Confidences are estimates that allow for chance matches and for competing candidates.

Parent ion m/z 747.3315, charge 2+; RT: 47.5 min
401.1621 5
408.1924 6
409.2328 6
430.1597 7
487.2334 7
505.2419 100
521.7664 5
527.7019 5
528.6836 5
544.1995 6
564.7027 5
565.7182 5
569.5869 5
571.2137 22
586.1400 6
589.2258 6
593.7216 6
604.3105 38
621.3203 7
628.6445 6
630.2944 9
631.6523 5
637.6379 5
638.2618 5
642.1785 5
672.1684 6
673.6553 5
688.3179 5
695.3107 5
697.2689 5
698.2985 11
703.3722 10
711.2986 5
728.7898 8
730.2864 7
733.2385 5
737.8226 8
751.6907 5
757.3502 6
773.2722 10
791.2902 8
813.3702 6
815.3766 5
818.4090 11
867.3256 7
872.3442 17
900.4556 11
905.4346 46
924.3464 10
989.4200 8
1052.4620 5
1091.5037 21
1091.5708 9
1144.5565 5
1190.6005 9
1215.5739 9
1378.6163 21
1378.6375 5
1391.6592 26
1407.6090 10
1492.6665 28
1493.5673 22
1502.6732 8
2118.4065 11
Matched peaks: [(408.1924, "y3 +TC[+57.0215]K"), (505.2419, "y4 +P"), (604.3105, "y5 +V"), (703.3722, "y6 +V"), (818.4090, "y7 +D"), (905.4346, "y8 +S"), (1091.5037, "y9 +W"), (589.2258, "b5"), (791.2902, "b7 +SD"), (989.4200, "b9 +VV"), (487.2334, "y4-H2O"), (630.2944, "y11-H2O²⁺"), (571.2137, "b5-H2O"), (773.2722, "b7-H2O"), (872.3442, "b8-H2O")]
Candidate: ESGEWSDVVPTC[+57.0215]K (secure, 99%)
Mods: carbamidomethylation on C12
Calculated mass: 1492.6504 Da
Mass error: -1.3 ppm
Share of listed intensity explained: 46%
Protein match: Complement factor H-like (LOC109068913, A0A9Q9VNQ6)
Order not fixed by the main ion series: E1-E4, T11-K13

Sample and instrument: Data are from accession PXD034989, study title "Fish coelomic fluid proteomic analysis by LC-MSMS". Digestion enzyme: trypsin. Instrument for these spectra: timsTOF Pro.